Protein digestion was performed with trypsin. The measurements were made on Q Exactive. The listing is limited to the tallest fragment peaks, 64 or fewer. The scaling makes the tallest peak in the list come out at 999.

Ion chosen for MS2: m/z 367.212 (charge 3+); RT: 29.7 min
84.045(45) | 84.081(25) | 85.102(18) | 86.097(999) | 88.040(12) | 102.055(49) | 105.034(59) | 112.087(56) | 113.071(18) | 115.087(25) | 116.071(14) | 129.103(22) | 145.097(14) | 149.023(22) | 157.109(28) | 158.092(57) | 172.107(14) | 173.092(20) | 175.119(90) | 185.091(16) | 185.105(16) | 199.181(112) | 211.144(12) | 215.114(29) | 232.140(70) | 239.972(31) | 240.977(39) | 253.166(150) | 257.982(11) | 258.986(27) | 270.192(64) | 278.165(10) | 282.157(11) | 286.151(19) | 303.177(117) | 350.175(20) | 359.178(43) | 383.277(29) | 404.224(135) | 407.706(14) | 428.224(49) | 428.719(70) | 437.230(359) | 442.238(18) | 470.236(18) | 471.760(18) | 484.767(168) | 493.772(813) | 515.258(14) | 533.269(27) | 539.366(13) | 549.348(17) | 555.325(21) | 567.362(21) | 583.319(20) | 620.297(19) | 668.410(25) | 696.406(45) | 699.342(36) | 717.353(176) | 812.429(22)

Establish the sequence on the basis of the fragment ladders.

Precursor (3+) at m/z 367.212: neutral mass 1098.614 Da.

y ladder, starting at 19.018 for water plus a proton, read from the C-terminus:
y1 175.119: +156.101 = R
y2 232.140: +57.021 = G
y3 303.177: +71.037 = A
y4 404.224: +101.047 = T
y5 533.269: +129.045 = E
y6 620.297: +87.028 = S
y7 717.353: +97.056 = P
Between the last y ion and the whole peptide (MH+): 382.27 = a gap of unknown composition

b ladder (N-terminus first), start = proton (1.007):
b? 383.277: +382.270 = a gap of unknown composition
b? 567.362: +184.085 = perhaps P + S (order unknown)
b? 696.406: +129.044 = E

Result: <gap 382.270>PSETAGR, incomplete where a mass is shown.

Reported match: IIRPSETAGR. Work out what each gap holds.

IIR accounts for the 382.270 gap (calc. 382.269).
Calculated mass 1098.615 Da; observed 1098.614 Da.

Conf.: near certain
What each peak is: 84.045 immonium E-18, 86.097 immonium L/I, 102.055 immonium E, 112.087 immonium R-17, 145.097 int TA-28, 157.109 y1-18, 158.092 y1-17, 173.092 int TA, 175.119 y1, 185.091 int PS, 199.181 a2, 215.114 y2-17, 232.140 y2, 270.192 int IR, 286.151 y3-17, 303.177 y3, 350.175 y7-18^2+, 359.178 y7^2+, 383.277 b3, 404.224 y4, 428.224 y8-18^2+, 428.719 y8-17^2+, 437.230 y8^2+, 470.236 int RPSE, 484.767 y9-18^2+, 493.772 y9^2+, 515.258 y5-18, 533.269 y5, 539.366 a5, 549.348 b5-18, 567.362 b5, 620.297 y6, 668.410 a6, 696.406 b6, 699.342 y7-18, 717.353 y7